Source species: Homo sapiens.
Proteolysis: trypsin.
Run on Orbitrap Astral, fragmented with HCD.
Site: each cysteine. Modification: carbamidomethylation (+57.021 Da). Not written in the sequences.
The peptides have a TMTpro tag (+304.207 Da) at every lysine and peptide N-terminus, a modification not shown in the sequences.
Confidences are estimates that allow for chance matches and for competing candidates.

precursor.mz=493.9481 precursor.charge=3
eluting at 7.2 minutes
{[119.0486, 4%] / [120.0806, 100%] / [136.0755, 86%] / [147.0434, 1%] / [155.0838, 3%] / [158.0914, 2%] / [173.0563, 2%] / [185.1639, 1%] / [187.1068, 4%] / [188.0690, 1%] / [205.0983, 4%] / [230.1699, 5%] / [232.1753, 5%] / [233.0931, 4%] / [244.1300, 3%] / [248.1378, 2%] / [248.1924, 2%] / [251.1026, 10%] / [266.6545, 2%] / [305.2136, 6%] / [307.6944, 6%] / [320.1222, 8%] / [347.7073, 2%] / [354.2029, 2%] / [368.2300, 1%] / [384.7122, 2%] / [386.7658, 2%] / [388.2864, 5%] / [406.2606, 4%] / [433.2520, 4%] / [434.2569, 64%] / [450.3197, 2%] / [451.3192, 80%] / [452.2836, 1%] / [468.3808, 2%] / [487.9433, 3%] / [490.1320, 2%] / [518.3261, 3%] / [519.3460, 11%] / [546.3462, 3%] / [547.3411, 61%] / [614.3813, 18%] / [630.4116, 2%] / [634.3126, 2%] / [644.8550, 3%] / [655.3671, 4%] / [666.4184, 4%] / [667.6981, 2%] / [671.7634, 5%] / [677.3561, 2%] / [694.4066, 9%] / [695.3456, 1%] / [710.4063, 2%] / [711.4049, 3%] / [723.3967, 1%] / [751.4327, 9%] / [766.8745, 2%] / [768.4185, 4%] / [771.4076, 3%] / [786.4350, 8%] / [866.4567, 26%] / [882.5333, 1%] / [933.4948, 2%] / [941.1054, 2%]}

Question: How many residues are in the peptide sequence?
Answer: Peptide length = 7 residues.

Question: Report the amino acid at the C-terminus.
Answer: K, that is, lysine.

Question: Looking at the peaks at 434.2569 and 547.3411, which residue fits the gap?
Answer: Gap: 113.0842 | Match: leucine or isoleucine (L/I) | Residue mass: 113.0841

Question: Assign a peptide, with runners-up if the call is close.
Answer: Q[Deamidated]IFGDYK (0.99)

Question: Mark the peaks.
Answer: 451.3192 (y1+), 614.3813 (y2+), 307.6944 (y2++), 786.4350 (y4+), 933.4948 (y5+), 434.2569 (b1+), 547.3411 (b2+), 694.4066 (b3+), 751.4327 (b4+), 866.4567 (b5+), 711.4049 (y3-H2O+), 768.4185 (y4-H2O+), 384.7122 (y4-H2O++), 406.2606 (a1+), 519.3460 (a2+), 666.4184 (a3+), 487.9433 (parent-H2O+++), 173.0563 (int(GD)), 205.0983 (int(FG)), 320.1222 (int(FGD)), 120.0806 (F immonium), 136.0755 (Y immonium), 305.2136 (tag ion)

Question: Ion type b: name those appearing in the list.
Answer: b1, b2, b3, b4 and b5.

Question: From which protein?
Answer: Myelin proteolipid protein (PLP1, P60201), residues 99 to 105.